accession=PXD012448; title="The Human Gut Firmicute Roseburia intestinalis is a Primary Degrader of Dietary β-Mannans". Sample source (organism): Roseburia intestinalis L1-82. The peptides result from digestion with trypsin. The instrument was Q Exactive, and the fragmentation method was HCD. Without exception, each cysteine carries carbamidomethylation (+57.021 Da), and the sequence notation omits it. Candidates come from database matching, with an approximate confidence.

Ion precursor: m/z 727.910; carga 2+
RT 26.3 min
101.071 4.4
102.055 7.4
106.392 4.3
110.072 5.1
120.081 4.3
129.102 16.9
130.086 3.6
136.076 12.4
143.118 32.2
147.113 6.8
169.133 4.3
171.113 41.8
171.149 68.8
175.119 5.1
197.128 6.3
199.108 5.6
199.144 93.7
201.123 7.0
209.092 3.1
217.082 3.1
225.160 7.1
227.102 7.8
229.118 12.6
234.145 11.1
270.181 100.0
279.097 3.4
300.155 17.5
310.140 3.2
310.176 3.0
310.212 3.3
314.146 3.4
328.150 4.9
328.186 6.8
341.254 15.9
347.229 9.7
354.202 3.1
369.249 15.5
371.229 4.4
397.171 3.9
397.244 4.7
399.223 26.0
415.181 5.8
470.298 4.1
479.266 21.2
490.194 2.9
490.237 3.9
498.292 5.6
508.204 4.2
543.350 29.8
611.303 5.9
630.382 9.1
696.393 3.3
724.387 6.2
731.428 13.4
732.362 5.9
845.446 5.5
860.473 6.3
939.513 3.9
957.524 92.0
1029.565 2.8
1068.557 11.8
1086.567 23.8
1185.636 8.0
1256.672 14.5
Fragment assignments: 102.055 (imm E) | 129.102 (y1-H2O) | 130.086 (y1-NH3) | 143.118 (int. VA-CO) | 147.113 (y1) | 169.133 (int. PV-CO) | 171.113 (int. VA) | 171.149 (a2) | 197.128 (int. PV) | 199.108 (int. EP-CO) | 199.144 (b2) | 201.123 (int. LS) | 209.092 (int. EP-H2O) | 227.102 (int. EP) | 229.118 (int. VE) | 234.145 (y2) | 270.181 (b3) | 300.155 (int. AVE) | 310.140 (int. PET-H2O) | 310.212 (int. PVL) | 328.150 (int. PET) | 341.254 (a4) | 347.229 (y3) | 369.249 (b4) | 397.244 (int. SPVL) | 399.223 (int. VAVE) | 415.181 (int. PETS) | 470.298 (a5) | 479.266 (y9²⁺) | 498.292 (b5) | 543.350 (y5) | 611.303 (int. PETSPV) | 630.382 (y6) | 696.393 (a7) | 724.387 (b7) | 731.428 (y7) | 860.473 (y8) | 939.513 (y9-H2O) | 957.524 (y9) | 1068.557 (y10-H2O) | 1086.567 (y10) | 1185.636 (y11) | 1256.672 (y12)
Assignment: VVAVEPETSPVLSK
Reliability: 0.99
Modified residues: none; Chemical formula: C65H111N15O22; Calculated mass: 1453.8028 Da; Share of listed intensity explained: 89%; Bonds covered: 11 of 13; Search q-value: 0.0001; Protein's organism: Roseburia intestinalis